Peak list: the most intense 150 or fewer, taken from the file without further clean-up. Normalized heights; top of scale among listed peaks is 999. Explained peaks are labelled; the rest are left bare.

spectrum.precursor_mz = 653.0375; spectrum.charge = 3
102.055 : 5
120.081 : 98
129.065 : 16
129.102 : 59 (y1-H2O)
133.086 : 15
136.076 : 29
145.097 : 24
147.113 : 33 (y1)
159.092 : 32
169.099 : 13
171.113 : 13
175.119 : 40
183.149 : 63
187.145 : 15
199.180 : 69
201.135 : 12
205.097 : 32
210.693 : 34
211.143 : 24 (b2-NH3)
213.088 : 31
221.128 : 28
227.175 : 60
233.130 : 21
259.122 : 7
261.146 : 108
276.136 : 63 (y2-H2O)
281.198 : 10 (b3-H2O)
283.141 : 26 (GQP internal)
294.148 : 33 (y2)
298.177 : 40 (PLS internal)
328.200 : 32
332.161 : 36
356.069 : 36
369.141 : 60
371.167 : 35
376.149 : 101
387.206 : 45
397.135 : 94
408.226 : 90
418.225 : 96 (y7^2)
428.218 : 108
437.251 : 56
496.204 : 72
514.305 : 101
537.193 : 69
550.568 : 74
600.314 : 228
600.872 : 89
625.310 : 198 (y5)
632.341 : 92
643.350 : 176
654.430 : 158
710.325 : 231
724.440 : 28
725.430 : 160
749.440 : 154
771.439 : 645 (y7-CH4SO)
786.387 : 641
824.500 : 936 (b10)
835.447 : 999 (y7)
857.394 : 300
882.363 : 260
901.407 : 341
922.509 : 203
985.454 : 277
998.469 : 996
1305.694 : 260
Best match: KVAVLGAAGGIGQPLSMLM[Oxidation]K
Confidence in the match: 85%
Modifications: oxidation on M19 | Precursor mass error: +0.3 ppm | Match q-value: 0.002 | Observed mass: 1956.091 Da | Order taken from the database: K1-G10, I11-Q13, P14-L15, S16-L18

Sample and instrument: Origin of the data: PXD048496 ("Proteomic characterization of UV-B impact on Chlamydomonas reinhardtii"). Sample from Chlamydomonas reinhardtii. Sample details: material: cells, membrane-enriched pellet; treatment: UV-B; time: 16 h; medium: High Salt Medium. The protein sample was treated with trypsin for digestion. Instrument of acquisition: Q Exactive HF.